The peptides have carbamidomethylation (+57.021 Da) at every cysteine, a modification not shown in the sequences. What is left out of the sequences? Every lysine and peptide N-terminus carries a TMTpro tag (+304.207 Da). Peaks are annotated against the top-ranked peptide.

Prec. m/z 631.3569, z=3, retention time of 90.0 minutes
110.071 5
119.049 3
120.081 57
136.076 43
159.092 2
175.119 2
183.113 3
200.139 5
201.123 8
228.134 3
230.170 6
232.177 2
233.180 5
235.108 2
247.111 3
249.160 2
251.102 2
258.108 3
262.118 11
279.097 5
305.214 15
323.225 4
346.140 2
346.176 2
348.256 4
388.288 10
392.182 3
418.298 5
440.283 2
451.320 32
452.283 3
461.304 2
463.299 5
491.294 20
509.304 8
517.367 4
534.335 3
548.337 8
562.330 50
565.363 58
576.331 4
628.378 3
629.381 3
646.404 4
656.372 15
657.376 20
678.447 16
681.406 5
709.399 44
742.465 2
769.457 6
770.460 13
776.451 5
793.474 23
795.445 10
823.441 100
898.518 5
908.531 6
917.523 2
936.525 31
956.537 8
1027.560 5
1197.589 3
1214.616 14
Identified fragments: 451.320 y1, 565.363 y2, 678.447 y3, 793.474 y4, 956.537 y5, 491.294 b1, 562.330 b2, 709.399 b3, 823.441 b4, 936.525 b5, 1214.616 b7, 548.337 y2-NH3, 776.451 y4-NH3, 1197.589 b7-NH3, 463.299 a1, 534.335 a2, 681.406 a3, 795.445 a4, 908.531 a5, 200.139 internal NL-CO, 228.134 internal NL, 251.102 internal YD-CO, 262.118 internal FN, 279.097 internal YD, 392.182 internal LYD, 120.081 immonium F, 136.076 immonium Y, 159.092 immonium W, 305.214 tag ion
Peptide candidates:
* WAFNLYDINK	50%
* WAFNLYDLNK	50%
Leucine and isoleucine cannot be told apart here.
Measured neutral mass: 1891.049 Da

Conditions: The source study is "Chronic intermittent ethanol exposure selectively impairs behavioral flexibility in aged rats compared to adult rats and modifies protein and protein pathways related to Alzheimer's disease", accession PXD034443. The sample comes from Rattus norvegicus. Sample conditions: material: hippocampus; time: aged (70 weeks old at start); tmt mix: ethanol gavage and water gavage rats; fraction: 19. Enzyme: trypsin. Run on Q Exactive HF.